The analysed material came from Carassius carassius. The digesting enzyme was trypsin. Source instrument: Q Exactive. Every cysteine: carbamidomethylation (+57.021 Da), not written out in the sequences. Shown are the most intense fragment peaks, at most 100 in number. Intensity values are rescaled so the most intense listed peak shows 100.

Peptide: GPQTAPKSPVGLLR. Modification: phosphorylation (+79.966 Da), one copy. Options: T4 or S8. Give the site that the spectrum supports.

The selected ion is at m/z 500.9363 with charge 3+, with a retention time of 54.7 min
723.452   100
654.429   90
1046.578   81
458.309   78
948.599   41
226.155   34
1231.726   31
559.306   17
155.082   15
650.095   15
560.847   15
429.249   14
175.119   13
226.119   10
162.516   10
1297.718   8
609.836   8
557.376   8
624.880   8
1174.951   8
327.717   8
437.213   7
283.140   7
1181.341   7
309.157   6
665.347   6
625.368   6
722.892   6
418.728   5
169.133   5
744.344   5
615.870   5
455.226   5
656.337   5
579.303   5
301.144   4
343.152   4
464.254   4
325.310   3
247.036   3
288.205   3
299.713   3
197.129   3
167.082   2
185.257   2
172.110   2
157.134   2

Modification at S8 explains b_5 at 455.226, y_10++ at 559.306 and y_9 at 1046.578; modification at T4 does not. The location is S8: GPQTAPKS(+79.97)PVGLLR.

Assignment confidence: 99%
Annotation: 723.452 y_7-H3PO4 | 654.429 y_6 | 1046.578 y_9 | 458.309 y_4 | 948.599 y_9-H3PO4 | 226.155 int PK | 559.306 y_10++ | 155.082 b_2 | 560.847 y_11-H3PO4++ | 175.119 y_1 | 226.119 int PQ | 609.836 y_11++ | 557.376 y_5 | 624.880 y_12-H3PO4++ | 327.717 y_6++ | 437.213 b_5-H2O | 283.140 b_3 | 665.347 y_12-NH3++ | 169.133 int PV-CO | 455.226 b_5 | 288.205 y_2 | 197.129 int PV